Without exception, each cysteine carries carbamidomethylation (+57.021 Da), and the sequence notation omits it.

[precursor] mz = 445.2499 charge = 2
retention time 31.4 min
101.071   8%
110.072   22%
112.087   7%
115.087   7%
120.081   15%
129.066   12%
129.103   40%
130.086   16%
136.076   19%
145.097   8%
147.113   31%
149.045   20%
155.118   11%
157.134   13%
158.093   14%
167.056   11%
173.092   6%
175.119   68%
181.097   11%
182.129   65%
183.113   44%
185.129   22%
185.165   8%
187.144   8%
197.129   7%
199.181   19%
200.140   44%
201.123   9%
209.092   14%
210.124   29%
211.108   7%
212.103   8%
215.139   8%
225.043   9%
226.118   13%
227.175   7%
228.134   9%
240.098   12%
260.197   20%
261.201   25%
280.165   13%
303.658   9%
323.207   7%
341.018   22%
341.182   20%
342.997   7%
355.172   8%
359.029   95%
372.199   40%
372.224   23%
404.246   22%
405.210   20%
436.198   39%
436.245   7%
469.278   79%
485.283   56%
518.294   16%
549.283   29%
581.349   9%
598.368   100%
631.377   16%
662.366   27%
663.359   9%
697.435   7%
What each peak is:
ion	m/z
y5-CH4SO	598.37
y1	175.12
y4-CH4SO	485.28
a2	200.14
y3-CH4SO	372.20
y3	436.20
y4	549.28
b2-H2O	210.12
y5	662.37
y1-NH3	158.09
b2	228.13
a1	101.07
b2-NH3	211.11
b3-H2O	323.21
immonium R-NH3	112.09
prec-H2O++	436.25
y6-CH4SO	697.44
Best match: QVLLNM(ox)R [98%]
Molecular formula: C37H68N12O11S | Calculated mass: 888.4851 Da | Precursor error: +0.1 ppm | Share of listed intensity explained: 35% | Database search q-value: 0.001 | Protein match: Tyrosine-protein phosphatase non-receptor type 2 (PTPN2, P17706) | Residues: 246-252 | Taxon: Homo sapiens | Order taken from the database: Q1-V2, N5-M6

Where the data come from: Sample details: material: SDS-PAGE gel band of immunoprecipitate; treatment: immunoprecipitation with monoclonal antibody; extract: antibody pull-down, in-gel digest. Peptides were produced with trypsin as the protease. Method used for fragmentation: HCD.